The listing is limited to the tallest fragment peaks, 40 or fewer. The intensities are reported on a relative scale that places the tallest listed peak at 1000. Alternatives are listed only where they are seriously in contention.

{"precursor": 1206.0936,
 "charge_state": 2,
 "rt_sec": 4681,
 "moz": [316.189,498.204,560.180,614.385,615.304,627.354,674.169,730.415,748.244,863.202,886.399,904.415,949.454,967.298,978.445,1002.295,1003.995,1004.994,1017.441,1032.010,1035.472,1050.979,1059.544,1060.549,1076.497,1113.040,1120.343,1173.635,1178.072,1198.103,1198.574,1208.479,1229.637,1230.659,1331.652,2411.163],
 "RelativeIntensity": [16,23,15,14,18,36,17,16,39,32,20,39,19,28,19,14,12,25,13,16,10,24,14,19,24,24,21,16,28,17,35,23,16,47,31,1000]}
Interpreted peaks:
| m/z | ion |
|---|---|
| 614.385 | y6 |
| 1059.544 | y10 |
| 1229.637 | y12 |
| 1113.040 | y21(2+) |
| 904.415 | b9 |
| 886.399 | b9-H2O |
| 1017.441 | b10-H2O |
| 2411.163 | precursor |
Top hit: SVYGPQGTNMFGLSGWN[Deamidated]GTIVPK
Match probability: 85%
Modifications: deamidation on N17; Elemental formula: C109H163N27O33S; Theoretical neutral mass: 2410.1627 Da; Error: +4.1 ppm; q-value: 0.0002

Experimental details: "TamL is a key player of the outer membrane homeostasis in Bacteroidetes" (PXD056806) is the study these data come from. Organism of origin: Flavobacterium johnsoniae. Experimental condition: medium: CYE medium. The protease used was trypsin. The spectra were recorded on timsTOF Pro.